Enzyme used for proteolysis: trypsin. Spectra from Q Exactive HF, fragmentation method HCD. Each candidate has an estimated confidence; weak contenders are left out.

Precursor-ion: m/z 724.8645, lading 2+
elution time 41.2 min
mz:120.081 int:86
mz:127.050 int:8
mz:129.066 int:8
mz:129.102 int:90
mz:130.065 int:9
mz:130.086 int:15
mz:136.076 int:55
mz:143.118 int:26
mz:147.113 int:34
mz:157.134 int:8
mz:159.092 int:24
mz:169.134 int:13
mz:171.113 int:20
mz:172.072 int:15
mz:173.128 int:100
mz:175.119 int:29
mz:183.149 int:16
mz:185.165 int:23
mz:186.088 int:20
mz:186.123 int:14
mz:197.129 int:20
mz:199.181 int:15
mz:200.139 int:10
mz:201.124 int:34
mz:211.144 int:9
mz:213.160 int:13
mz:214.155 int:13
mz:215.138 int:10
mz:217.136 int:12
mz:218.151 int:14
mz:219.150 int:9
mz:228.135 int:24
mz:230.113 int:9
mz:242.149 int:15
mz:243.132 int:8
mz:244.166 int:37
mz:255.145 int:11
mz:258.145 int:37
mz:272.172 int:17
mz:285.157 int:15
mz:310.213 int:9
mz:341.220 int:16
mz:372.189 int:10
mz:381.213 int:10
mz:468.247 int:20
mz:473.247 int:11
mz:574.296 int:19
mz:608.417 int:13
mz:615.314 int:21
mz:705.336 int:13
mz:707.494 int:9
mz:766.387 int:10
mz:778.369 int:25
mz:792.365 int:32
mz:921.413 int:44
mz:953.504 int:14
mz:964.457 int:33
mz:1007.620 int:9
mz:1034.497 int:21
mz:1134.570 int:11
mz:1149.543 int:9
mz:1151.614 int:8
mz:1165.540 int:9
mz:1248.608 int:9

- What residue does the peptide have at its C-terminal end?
  Lysine, i.e. K.

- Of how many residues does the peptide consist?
  12 residues long.

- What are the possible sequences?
  SLNGLWYFSYAK - 99%

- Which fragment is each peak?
  - imm F, 120.081
- y1-H2O, 129.102
- y1-NH3, 130.086
- imm Y, 136.076
- y1, 147.113
- imm W, 159.092
- a2, 173.128
- y2-H2O, 200.139
- b2, 201.124
- y2, 218.151
- internal-LNG, 285.157
- b4, 372.189
- y3, 381.213
- y4, 468.247
- y5, 615.314
- y7, 964.457
- y9, 1134.570
- y10, 1248.608

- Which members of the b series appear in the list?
  b2 and b4.

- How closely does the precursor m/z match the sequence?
  +0.6 ppm, based on a calculated m/z of 724.8641.

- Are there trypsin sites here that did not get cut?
  Missed sites: 0.

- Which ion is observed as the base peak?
  Assignment for m/z 173.128: a2, i.e. the first 2 residues (SL), charge 1+, minus CO.